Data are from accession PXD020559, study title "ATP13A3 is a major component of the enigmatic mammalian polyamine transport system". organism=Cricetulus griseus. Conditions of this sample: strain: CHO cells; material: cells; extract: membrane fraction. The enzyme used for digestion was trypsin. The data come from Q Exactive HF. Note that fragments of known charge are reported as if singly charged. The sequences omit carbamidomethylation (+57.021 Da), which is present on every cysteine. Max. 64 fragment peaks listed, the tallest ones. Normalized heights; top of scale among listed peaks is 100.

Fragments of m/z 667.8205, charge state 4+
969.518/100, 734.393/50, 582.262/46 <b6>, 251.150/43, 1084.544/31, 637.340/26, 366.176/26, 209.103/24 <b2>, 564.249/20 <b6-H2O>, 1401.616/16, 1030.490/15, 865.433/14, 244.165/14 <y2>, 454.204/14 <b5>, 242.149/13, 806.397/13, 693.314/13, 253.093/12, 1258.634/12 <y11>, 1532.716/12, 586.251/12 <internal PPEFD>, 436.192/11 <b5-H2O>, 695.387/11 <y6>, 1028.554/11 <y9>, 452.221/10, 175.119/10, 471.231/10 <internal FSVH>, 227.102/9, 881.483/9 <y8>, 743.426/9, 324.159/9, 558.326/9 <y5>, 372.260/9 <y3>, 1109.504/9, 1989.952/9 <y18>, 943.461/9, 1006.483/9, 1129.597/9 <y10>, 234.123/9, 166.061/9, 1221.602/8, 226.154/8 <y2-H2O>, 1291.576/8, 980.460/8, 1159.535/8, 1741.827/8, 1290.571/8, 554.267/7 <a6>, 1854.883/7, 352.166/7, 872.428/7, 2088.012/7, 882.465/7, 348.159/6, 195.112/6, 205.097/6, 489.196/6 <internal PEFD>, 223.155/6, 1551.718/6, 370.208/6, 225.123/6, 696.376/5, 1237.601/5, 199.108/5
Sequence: AHSSAQPPEFDSGVETFSVHADKPK
Assignment confidence: 99%
Next best: nothing close
Modifications: none
Theoretical neutral mass: 2667.2565 Da
Error: -1.4 ppm
Bonds covered: 12 of 24
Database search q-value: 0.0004
Observed mass: 2667.253 Da
Order not shown by the fragments: A1-H2, S3-A5, P8-V14, S18-V19, A21-D22, P24-K25